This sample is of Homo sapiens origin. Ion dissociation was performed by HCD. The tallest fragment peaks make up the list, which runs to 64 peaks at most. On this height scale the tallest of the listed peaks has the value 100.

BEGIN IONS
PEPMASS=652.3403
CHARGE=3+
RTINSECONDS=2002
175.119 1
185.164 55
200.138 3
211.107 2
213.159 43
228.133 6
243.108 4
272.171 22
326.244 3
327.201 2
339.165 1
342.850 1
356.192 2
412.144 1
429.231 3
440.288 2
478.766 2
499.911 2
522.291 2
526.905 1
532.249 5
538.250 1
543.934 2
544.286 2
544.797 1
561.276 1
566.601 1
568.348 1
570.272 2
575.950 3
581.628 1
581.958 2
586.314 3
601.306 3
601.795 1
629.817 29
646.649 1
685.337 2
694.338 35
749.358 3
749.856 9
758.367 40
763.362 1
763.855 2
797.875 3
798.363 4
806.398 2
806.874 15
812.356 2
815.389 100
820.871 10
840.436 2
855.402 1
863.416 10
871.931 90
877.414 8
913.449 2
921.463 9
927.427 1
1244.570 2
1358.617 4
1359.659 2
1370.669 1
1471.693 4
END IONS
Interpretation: LVINQEGNMVTARQEPR
Estimated probability: 99%
Mods: none; Calculated monoisotopic mass: 1954.0054 Da; Bonds covered: 12 of 16; From protein: Mitochondrial amidoxime-reducing component 1 (MTARC1, Q5VT66); Protein positions: 95-111; Measured neutral mass: 1953.999 Da
Ions assigned: [(175.119, "y1+"), (185.164, "a2+"), (200.138, "int IN-CO"), (213.159, "b2+"), (228.133, "int IN"), (243.108, "int NQ"), (272.171, "y2+"), (326.244, "b3+"), (327.201, "int VIN"), (356.192, "int INQ"), (429.231, "y7++"), (440.288, "b4+"), (478.766, "y8++"), (544.286, "y9++"), (568.348, "b5+"), (601.306, "y10++"), (629.817, "y11++"), (685.337, "y12-H2O++"), (694.338, "y12++"), (749.358, "y13-H2O++"), (749.856, "y13-NH3++"), (758.367, "y13++"), (806.874, "y14-NH3++"), (815.389, "y14++"), (840.436, "y7-NH3+"), (863.416, "y15-NH3++"), (871.931, "y15++"), (921.463, "y16++")]